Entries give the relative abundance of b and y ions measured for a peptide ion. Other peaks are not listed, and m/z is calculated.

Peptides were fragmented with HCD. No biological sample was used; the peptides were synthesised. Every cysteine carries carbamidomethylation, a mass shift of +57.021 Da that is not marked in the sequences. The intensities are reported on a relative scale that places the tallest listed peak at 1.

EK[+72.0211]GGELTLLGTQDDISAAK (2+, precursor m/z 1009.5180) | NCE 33
	[147.11]=0.111 "y1"
	[218.15]=0.091 "y2"
	[289.19]=0.093 "y3"
	[330.17]=0.188 "b2"
	[376.22]=0.260 "y4"
	[387.19]=0.068 "b3"
	[444.21]=0.108 "b4"
	[489.30]=0.181 "y5"
	[573.25]=0.114 "b5"
	[604.33]=0.153 "y6"
	[686.34]=0.043 "b6"
	[719.36]=0.123 "y7"
	[787.38]=0.061 "b7"
	[847.42]=0.091 "y8"
	[900.47]=0.050 "b8"
	[948.46]=0.113 "y9"
	[1005.48]=1.000 "y10"
	[1118.57]=0.686 "y11"
	[1231.65]=0.300 "y12"
	[1332.70]=0.410 "y13"
	[1445.78]=0.150 "y14"
	[1574.83]=0.036 "y15"
	[1631.85]=0.041 "y16"
	[1688.87]=0.150 "y17"

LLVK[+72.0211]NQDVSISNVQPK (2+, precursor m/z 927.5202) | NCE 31
	[147.11]=0.191 "y1"
	[227.18]=1.000 "b2"
	[244.17]=0.797 "y2"
	[326.24]=0.172 "b3"
	[372.22]=0.178 "y3"
	[471.29]=0.070 "y4"
	[526.36]=0.158 "b4"
	[585.34]=0.220 "y5"
	[640.40]=0.064 "b5"
	[672.37]=0.501 "y6"
	[764.90]=0.078 "y13++"
	[768.46]=0.025 "b6"
	[785.45]=0.202 "y7"
	[805.94]=0.012 "b14++"
	[854.47]=0.015 "b15++"
	[872.48]=0.668 "y8"
	[883.49]=0.134 "b7"
	[971.55]=0.221 "y9"
	[982.56]=0.052 "b8"
	[1069.59]=0.049 "b9"
	[1086.58]=0.361 "y10"
	[1214.64]=0.279 "y11"
	[1328.68]=0.613 "y12"
	[1528.80]=0.203 "y13"
	[1627.86]=0.078 "y14"

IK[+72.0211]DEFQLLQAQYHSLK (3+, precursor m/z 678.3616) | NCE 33
	[147.11]=0.658 "y1"
	[260.20]=0.392 "y2"
	[314.21]=0.599 "b2"
	[347.23]=0.301 "y3"
	[353.18]=0.065 "b5++"
	[417.21]=0.202 "b6++"
	[429.23]=0.218 "b3"
	[473.75]=0.102 "b7++"
	[484.29]=0.437 "y4"
	[487.76]=0.068 "y8++"
	[544.30]=0.119 "y9++"
	[558.28]=0.704 "b4"
	[647.35]=0.354 "y5"
	[705.35]=0.378 "b5"
	[775.40]=0.326 "b12++"
	[775.41]=0.326 "y6"
	[833.40]=0.754 "b6"
	[846.45]=1.000 "y7"
	[860.44]=0.095 "y14++"
	[946.49]=0.320 "b7"
	[974.51]=0.801 "y8"
	[1087.59]=0.873 "y9"
	[1200.67]=0.294 "y10"
	[1475.80]=0.069 "y12"

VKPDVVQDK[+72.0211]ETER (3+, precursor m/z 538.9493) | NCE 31
	[175.12]=1.000 "y1"
	[220.63]=0.043 "b4++"
	[228.17]=0.271 "b2"
	[270.16]=0.057 "b5++"
	[304.16]=0.148 "y2"
	[319.70]=0.006 "b6++"
	[367.69]=0.074 "y5++"
	[405.21]=0.552 "y3"
	[440.25]=0.113 "b4"
	[441.24]=0.190 "b8++"
	[489.23]=0.035 "y7++"
	[534.25]=0.472 "y4"
	[588.30]=0.030 "y9++"
	[656.34]=0.082 "b11++"
	[694.34]=0.161 "y11++"
	[734.37]=0.474 "y5"
	[758.39]=0.012 "y12++"
	[766.45]=0.026 "b7"
	[849.39]=0.383 "y6"
	[881.47]=0.084 "b8"
	[977.45]=0.358 "y7"
	[1076.52]=0.115 "y8"
	[1081.59]=0.012 "b9"
	[1175.59]=0.028 "y9"
	[1290.62]=0.012 "y10"

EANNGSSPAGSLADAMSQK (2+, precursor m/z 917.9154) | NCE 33
	[147.11]=0.114 "y1"
	[201.09]=0.033 "b2"
	[275.17]=0.045 "y2"
	[315.13]=0.044 "b3"
	[362.20]=0.215 "y3"
	[429.17]=0.032 "b4"
	[486.19]=0.036 "b5"
	[493.24]=0.112 "y4"
	[564.28]=0.240 "y5"
	[573.23]=0.013 "b6"
	[588.29]=0.084 "y12++"
	[631.81]=0.022 "y13++"
	[660.26]=0.016 "b7"
	[679.31]=0.201 "y6"
	[750.35]=0.178 "y7"
	[863.43]=0.125 "y8"
	[950.46]=0.095 "y9"
	[1007.48]=0.321 "y10"
	[1078.52]=0.092 "y11"
	[1175.57]=1.000 "y12"
	[1262.60]=0.278 "y13"
	[1349.64]=0.090 "y14"
	[1406.66]=0.136 "y15"
	[1520.70]=0.021 "y16"

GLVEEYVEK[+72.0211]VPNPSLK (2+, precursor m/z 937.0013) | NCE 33
	[147.11]=0.054 "y1"
	[171.11]=0.107 "b2"
	[260.20]=0.044 "y2"
	[270.18]=0.178 "b3"
	[347.23]=0.027 "y3"
	[399.22]=0.056 "b4"
	[444.28]=0.444 "y4"
	[528.27]=0.042 "b5"
	[558.32]=0.054 "y5"
	[655.38]=1.000 "y6"
	[691.33]=0.070 "b6"
	[754.45]=0.194 "y7"
	[790.40]=0.029 "b7"
	[919.44]=0.013 "b8"
	[954.56]=0.142 "y8"
	[1083.60]=0.258 "y9"
	[1119.56]=0.023 "b9"
	[1182.67]=0.183 "y10"
	[1345.74]=0.161 "y11"
	[1474.78]=0.055 "y12"
	[1603.82]=0.026 "y13"

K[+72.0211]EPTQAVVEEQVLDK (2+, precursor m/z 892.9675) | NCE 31
	[147.11]=0.359 "y1"
	[262.14]=0.295 "y2"
	[330.17]=1.000 "b2"
	[375.22]=0.371 "y3"
	[427.22]=0.039 "b3"
	[463.25]=0.005 "b8++"
	[474.29]=0.217 "y4"
	[528.27]=0.098 "b4"
	[565.31]=0.010 "y10++"
	[592.30]=0.014 "b10++"
	[602.35]=0.141 "y5"
	[629.34]=0.052 "y11++"
	[656.32]=0.163 "b5"
	[727.36]=0.116 "b6"
	[728.39]=0.509 "y13++"
	[731.39]=0.238 "y6"
	[762.40]=0.011 "b13++"
	[826.43]=0.093 "b7"
	[860.44]=0.302 "y7"
	[925.50]=0.021 "b8"
	[959.50]=0.726 "y8"
	[1054.54]=0.023 "b9"
	[1058.57]=0.463 "y9"
	[1129.61]=0.472 "y10"
	[1183.58]=0.053 "b10"
	[1257.67]=0.149 "y11"
	[1358.72]=0.186 "y12"
	[1455.77]=0.701 "y13"
	[1584.81]=0.020 "y14"

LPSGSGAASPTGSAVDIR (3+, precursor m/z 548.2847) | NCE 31
	[175.12]=0.681 "y1"
	[211.14]=0.081 "b2"
	[287.17]=0.081 "y5++"
	[288.20]=1.000 "y2"
	[298.18]=0.104 "b3"
	[330.69]=0.007 "y6++"
	[355.20]=0.031 "b4"
	[403.23]=0.082 "y3"
	[458.25]=0.143 "y9++"
	[499.25]=0.032 "b6"
	[502.30]=0.148 "y4"
	[570.29]=0.058 "b7"
	[573.34]=0.122 "y5"
	[641.33]=0.130 "b8"
	[660.37]=0.069 "y6"
	[717.39]=0.258 "y7"
	[728.36]=0.123 "b9"
	[818.44]=0.148 "y8"
	[825.41]=0.031 "b10"
	[915.49]=0.048 "y9"
	[926.46]=0.016 "b11"
	[1073.56]=0.003 "y11"
	[1141.55]=0.006 "b14"

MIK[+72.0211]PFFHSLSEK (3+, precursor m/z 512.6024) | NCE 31
	[147.11]=0.481 "y1"
	[245.13]=0.492 "b2"
	[276.16]=0.049 "y2"
	[350.68]=0.048 "y6++"
	[363.19]=0.173 "y3"
	[445.25]=0.420 "b3"
	[476.27]=0.141 "y4"
	[487.25]=0.003 "b7++"
	[497.75]=0.165 "y8++"
	[530.77]=0.012 "b8++"
	[546.28]=0.991 "y9++"
	[563.30]=0.301 "y5"
	[587.31]=0.011 "b9++"
	[646.34]=1.000 "y10++"
	[689.37]=0.017 "b5"
	[700.36]=0.344 "y6"
	[836.44]=0.021 "b6"
	[847.43]=0.273 "y7"
	[994.50]=0.244 "y8"
	[1091.55]=0.509 "y9"
	[1389.69]=0.011 "b11"

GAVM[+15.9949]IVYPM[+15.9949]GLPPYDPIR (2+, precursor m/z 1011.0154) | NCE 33
	[129.07]=0.014 "b2"
	[175.12]=0.220 "y1"
	[228.13]=0.206 "b3"
	[288.20]=0.042 "y2"
	[375.17]=0.344 "b4"
	[385.26]=1.000 "y3"
	[488.25]=0.190 "b5"
	[500.28]=0.042 "y4"
	[587.32]=0.096 "b6"
	[636.33]=0.029 "y11++"
	[750.39]=0.032 "b7"
	[760.40]=0.056 "y6"
	[857.45]=0.613 "y7"
	[970.54]=0.032 "y8"
	[1027.56]=0.066 "y9"
	[1271.65]=0.290 "y11"
	[1434.71]=0.114 "y12"
	[1521.75]=0.042 "b14"
	[1533.78]=0.050 "y13"

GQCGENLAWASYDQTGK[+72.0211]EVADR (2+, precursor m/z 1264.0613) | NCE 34
	[175.12]=0.802 "y1"
	[186.09]=0.161 "b2"
	[361.18]=0.314 "y3"
	[403.14]=0.301 "b4"
	[460.25]=0.285 "y4"
	[589.29]=0.295 "y5"
	[846.43]=0.238 "y7"
	[947.48]=0.227 "y8"
	[1075.54]=0.633 "y9"
	[1190.56]=0.397 "y10"
	[1353.63]=0.444 "y11"
	[1440.66]=1.000 "y12"
	[1511.70]=0.927 "y13"
	[1697.78]=0.618 "y14"
	[1768.81]=0.439 "y15"

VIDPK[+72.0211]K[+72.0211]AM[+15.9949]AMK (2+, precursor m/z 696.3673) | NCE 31
	[147.11]=0.283 "y1"
	[213.16]=0.596 "b2"
	[278.15]=0.085 "y2"
	[313.18]=0.052 "b5++"
	[328.19]=0.358 "b3"
	[349.19]=0.128 "y3"
	[384.19]=0.056 "y6++"
	[425.24]=0.013 "b4"
	[484.25]=0.169 "y7++"
	[496.23]=0.132 "y4"
	[522.28]=0.005 "b8++"
	[532.78]=1.000 "y8++"
	[567.26]=0.226 "y5"
	[590.29]=0.141 "y9++"
	[625.36]=0.275 "b5"
	[767.38]=0.318 "y6"
	[967.50]=0.133 "y7"
	[1064.55]=0.538 "y8"
	[1179.57]=0.434 "y9"